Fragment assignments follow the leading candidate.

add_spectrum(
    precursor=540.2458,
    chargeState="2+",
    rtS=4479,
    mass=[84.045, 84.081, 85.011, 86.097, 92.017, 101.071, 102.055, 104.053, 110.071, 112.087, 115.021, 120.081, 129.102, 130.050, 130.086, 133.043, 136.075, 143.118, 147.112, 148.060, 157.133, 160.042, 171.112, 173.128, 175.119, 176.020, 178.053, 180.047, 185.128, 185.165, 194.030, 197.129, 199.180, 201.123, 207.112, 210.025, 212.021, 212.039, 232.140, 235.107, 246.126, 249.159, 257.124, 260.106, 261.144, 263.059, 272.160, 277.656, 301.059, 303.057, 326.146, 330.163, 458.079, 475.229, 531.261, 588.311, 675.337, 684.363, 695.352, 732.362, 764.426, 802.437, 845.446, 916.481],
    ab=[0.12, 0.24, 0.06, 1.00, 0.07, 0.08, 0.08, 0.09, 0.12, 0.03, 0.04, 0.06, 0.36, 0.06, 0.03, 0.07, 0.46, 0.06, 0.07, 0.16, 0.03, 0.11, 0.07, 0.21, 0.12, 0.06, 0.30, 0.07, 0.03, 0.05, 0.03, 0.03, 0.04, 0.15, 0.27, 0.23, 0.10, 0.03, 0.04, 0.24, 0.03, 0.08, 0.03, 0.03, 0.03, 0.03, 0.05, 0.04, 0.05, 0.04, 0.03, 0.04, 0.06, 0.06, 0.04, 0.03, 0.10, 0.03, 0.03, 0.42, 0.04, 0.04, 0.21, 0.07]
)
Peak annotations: 86.097: immonium L/I | 173.128: a2 | 148.060: y1 | 201.123: b2 | 84.045: immonium E-H2O | 104.053: immonium M | 102.055: immonium E | 101.071: immonium Q | 133.043: immonium C(cam) | 130.050: y1-H2O | 272.160: b3 | 531.261: b5 | 261.144: y2
Match: TVAMQQC(cam)IE 0.99
PTMs: carbamidomethylation on C7 | Theoretical neutral mass: 1078.4787 Da | Error: -1.5 ppm | Bonds covered: 5 of 8 | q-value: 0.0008 | Taxon: Homo sapiens | Neutral mass: 1078.477 Da | Residues the ladder does not order: T1-V2, M4-Q5, Q6-C7
Probable co-eluting peptide: YAIGSLNEGR, charge 2, m/z 540.28; its peaks: 175.119: y1 | 232.140: y2 | 235.107: b2 | 475.229: y4 | 588.311: y5 | 675.337: y6 | 732.362: y7 | 845.446: y8 | 916.481: y9

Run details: Organisms in this study: Homo sapiens and Mus musculus. The protein sample was treated with trypsin for digestion. MS/MS acquired on Q Exactive.